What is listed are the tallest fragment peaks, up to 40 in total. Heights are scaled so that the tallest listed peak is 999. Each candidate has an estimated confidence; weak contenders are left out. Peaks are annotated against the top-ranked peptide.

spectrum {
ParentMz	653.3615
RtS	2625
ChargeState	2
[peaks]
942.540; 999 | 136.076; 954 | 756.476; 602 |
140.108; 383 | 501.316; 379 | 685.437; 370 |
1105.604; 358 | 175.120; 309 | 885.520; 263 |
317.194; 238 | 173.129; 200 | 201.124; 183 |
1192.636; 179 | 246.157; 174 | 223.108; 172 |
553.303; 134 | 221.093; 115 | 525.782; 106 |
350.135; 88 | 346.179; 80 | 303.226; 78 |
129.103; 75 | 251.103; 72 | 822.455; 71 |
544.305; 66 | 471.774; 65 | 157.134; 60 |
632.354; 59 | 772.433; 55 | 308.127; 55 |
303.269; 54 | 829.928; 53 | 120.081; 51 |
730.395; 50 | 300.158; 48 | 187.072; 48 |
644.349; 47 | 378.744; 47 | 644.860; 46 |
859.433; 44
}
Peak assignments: imm. Y 136.076 | a2 173.129 | y1 175.120 | int(GE) 187.072 | b2 201.124 | int(YG) 221.093 | int(SY-CO) 223.108 | y2 246.157 | int(SY) 251.103 | int(SYG) 308.127 | y3 317.194 | b3-H2O 346.179 | int(YGE) 350.135 | y6++ 378.744 | y8++ 471.774 | y4 501.316 | y9-H2O++ 544.305 | y9++ 553.303 | y5 685.437 | y6 756.476 | y7 885.520 | y8 942.540 | y9 1105.604 | y10 1192.636
Proposed sequence: LSYGEAK(prop)K(prop)AAR
Estimated probability: 90%
Next best: none
PTMs: propionylation on K7 and propionylation on K8 | Formula: C58H96N16O18 | Mass error: -0.3 ppm | Intensity explained: 83% | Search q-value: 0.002 | From protein: Double-stranded RNA-specific adenosine deaminase (ADAR, P55265) | Position in protein: 1180-1190 | Organism: Homo sapiens | Measured neutral mass: 1304.708 Da

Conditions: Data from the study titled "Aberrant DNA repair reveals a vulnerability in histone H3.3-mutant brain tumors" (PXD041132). Biological source: Homo sapiens. The study asks how pediatric glioma histone H3.3 mutations (K27M, G34R, G34V) affect histone modifications alongside aberrant DNA repair. U2OS cells expressing SNAP-tagged wild-type or mutant H3.3 were extracted, and histone bands were profiled for post-translational modifications by label-free LC-MS/MS, with solvent blanks included. Experimental condition: strain: U2OS; material: cells (histone gel bands from total extract). Digest: trypsin. Acquisition details: instrument Q Exactive HF, fragmentation HCD.